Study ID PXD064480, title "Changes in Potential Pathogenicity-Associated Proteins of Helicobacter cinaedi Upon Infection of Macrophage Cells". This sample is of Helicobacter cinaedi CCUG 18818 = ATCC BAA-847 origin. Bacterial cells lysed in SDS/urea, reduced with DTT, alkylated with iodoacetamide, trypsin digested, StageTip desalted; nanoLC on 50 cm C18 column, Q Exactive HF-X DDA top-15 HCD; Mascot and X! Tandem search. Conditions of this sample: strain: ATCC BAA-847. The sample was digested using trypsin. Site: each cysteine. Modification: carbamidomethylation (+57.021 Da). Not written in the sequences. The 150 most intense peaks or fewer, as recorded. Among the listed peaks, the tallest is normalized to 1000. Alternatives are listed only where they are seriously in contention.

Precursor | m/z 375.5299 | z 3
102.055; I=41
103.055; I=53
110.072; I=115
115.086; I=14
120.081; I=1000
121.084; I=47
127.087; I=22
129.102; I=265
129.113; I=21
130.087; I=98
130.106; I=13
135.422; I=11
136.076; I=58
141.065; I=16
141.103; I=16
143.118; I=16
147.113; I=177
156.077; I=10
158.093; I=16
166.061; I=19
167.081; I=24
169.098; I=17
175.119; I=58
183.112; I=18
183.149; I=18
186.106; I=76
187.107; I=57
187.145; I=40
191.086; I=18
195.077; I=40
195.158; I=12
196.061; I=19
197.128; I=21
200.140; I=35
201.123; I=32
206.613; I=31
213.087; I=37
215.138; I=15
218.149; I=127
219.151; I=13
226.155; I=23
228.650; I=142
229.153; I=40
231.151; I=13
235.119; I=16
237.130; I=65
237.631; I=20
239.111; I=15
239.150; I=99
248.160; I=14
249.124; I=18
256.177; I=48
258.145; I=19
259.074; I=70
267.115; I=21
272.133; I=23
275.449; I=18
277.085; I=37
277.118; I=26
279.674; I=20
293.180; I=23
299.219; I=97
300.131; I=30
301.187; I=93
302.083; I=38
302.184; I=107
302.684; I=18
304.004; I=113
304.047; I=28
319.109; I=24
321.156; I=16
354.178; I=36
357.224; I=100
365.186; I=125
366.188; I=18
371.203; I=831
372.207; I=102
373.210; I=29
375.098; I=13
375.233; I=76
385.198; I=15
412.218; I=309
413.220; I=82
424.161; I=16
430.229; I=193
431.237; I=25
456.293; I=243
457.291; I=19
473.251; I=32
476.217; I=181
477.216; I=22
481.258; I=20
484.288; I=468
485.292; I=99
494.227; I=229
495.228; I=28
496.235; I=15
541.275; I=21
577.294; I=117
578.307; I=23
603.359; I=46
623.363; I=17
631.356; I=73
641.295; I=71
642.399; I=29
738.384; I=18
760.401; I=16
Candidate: VRDLFEM(ox)AK, probability 99%
Modifications: oxidation on M7
Molecular formula: C49H81N13O15S
Share of listed intensity explained: 68%
Cleavages seen: 7 of 8
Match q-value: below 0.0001
Source protein: ATP-dependent zinc metalloprotease FtsH (ftsH_2, A0AAI8ML69)
Location: 252-260
Measured neutral mass: 1123.568 Da
Assignments: 102.055 -> Imm-E; 120.081 -> b2-17^2+; 129.102 -> y1-18; 129.113 -> Imm-R; 130.087 -> y1-17; 130.106 -> y1-18 M+1; 147.113 -> y1; 186.106 -> b3^2+; 200.140 -> y2-18; 201.123 -> y2-17; 218.149 -> y2; 219.151 -> y2 M+1; 239.150 -> b2-17; 249.124 -> internal FE-28; 256.177 -> b2; 259.074 -> internal EM(ox)-18; 272.133 -> internal RD; 277.085 -> internal EM(ox); 277.118 -> internal FE; 301.187 -> y3-64; 321.156 -> y5^2+; 354.178 -> b3-17; 365.186 -> y3; 366.188 -> y3 M+1; 371.203 -> b3; 372.207 -> b3 M+1; 373.210 -> b3 M+2; 430.229 -> y4-64; 431.237 -> y4-64 M+1; 456.293 -> a4; 476.217 -> y4-18; 477.216 -> y4-18 M+1; 484.288 -> b4; 485.292 -> b4 M+1; 494.227 -> y4; 495.228 -> y4 M+1; 496.235 -> y4 M+2; 577.294 -> y5-64; 603.359 -> a5; 631.356 -> b5; 641.295 -> y5; 760.401 -> b6